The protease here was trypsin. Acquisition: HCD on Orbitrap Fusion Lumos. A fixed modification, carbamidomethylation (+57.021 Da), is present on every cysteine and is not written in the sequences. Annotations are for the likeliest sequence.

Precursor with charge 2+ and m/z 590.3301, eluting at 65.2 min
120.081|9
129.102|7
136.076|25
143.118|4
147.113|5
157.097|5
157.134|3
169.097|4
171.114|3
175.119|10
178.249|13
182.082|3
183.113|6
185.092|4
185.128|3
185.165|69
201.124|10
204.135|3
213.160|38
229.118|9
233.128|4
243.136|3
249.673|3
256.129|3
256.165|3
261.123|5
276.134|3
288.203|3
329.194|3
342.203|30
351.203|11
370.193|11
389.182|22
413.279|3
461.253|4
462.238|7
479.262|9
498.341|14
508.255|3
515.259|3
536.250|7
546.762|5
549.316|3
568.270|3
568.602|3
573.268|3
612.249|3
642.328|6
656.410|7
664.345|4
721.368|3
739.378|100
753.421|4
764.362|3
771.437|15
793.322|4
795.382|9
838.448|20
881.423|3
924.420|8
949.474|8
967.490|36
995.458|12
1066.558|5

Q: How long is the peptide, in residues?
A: Residues: 10.

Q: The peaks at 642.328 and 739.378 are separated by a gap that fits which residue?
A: Gap of 97.050 observed, consistent with residue mass 97.053 for proline (P).

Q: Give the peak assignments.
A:
mz,ion
147.11,y1
204.14,y2
351.20,y3
479.26,y4
642.33,y5
739.38,y6
370.19,y6++
838.45,y7
967.49,y8
1066.56,y9
213.16,b2
342.20,b3
129.10,y1-H2O
461.25,y4-H2O
462.24,y4-NH3
949.47,y8-H2O
185.17,a2
201.12,int VE-CO
229.12,int VE
233.13,int PY-CO
261.12,int PY
276.13,int QF
389.18,int PYQ
536.25,int PYQF
120.08,Imm-F
136.08,Imm-Y

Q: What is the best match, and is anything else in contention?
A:
* LVEVPYQFGK [0.90]

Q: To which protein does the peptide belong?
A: CRISPR-associated protein Cas5 (Moth_1730, Q2RHQ8), residues 231 to 240 (other genes whose proteins hold it: 1).

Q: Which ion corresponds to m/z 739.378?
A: That peak, m/z 739.378, is y6: the last 6 residues (PYQFGK), charge 1+.

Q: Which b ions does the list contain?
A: b2 and b3.

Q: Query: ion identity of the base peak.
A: The signal at m/z 739.378 is annotated y6: the last 6 residues (PYQFGK), charge 1+.